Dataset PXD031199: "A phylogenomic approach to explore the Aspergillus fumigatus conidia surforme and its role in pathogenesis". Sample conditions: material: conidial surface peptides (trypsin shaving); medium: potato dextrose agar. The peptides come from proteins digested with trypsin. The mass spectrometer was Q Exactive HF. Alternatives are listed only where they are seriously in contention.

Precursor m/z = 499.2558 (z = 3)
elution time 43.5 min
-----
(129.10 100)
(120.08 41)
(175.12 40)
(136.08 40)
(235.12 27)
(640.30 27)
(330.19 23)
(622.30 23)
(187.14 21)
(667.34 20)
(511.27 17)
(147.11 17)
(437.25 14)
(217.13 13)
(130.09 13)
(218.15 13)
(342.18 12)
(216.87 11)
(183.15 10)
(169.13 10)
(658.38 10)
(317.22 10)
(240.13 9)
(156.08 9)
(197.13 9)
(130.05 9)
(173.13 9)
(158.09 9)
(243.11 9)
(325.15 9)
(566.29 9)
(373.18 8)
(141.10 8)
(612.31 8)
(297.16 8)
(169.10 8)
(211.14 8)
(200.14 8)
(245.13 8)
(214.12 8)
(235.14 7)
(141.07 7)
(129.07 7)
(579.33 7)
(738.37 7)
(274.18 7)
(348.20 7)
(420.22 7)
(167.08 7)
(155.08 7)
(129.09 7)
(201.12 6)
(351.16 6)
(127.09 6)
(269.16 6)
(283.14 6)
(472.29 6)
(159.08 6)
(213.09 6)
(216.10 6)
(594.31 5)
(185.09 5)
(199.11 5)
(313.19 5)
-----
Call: EKPFQQATEYVR - very strong
Theoretical neutral mass: 1494.7467 Da | Error: -0.7 ppm | Bond coverage: 6 of 11 | Precursor neutral mass: 1494.746 Da | Termini: one end was not made by the enzyme
Peak identities:
-----
(129.10 100) = none
(120.08 41) = immonium F
(175.12 40) = y(1)
(136.08 40) = immonium Y
(235.12 27) = none
(640.30 27) = none
(330.19 23) = none
(622.30 23) = none
(187.14 21) = none
(667.34 20) = y(5)
(511.27 17) = none
(147.11 17) = none
(437.25 14) = y(3)
(217.13 13) = none
(130.09 13) = none
(218.15 13) = none
(342.18 12) = none
(216.87 11) = none
(183.15 10) = none
(169.13 10) = none
(658.38 10) = none
(317.22 10) = none
(240.13 9) = b(2)-H2O
(156.08 9) = none
(197.13 9) = none
(130.05 9) = none
(173.13 9) = none
(158.09 9) = y(1)-NH3
(243.11 9) = none
(325.15 9) = none
(566.29 9) = y(4)
(373.18 8) = internal PFQ
(141.10 8) = none
(612.31 8) = b(5)-H2O
(297.16 8) = none
(169.10 8) = b(3)-H2O²⁺
(211.14 8) = none
(200.14 8) = none
(245.13 8) = none
(214.12 8) = none
(235.14 7) = none
(141.07 7) = none
(129.07 7) = none
(579.33 7) = none
(738.37 7) = y(6)
(274.18 7) = y(2)
(348.20 7) = none
(420.22 7) = y(3)-NH3
(167.08 7) = none
(155.08 7) = none
(129.09 7) = none
(201.12 6) = none
(351.16 6) = none
(127.09 6) = none
(269.16 6) = none
(283.14 6) = none
(472.29 6) = none
(159.08 6) = none
(213.09 6) = none
(216.10 6) = none
(594.31 5) = none
(185.09 5) = none
(199.11 5) = none
(313.19 5) = none
-----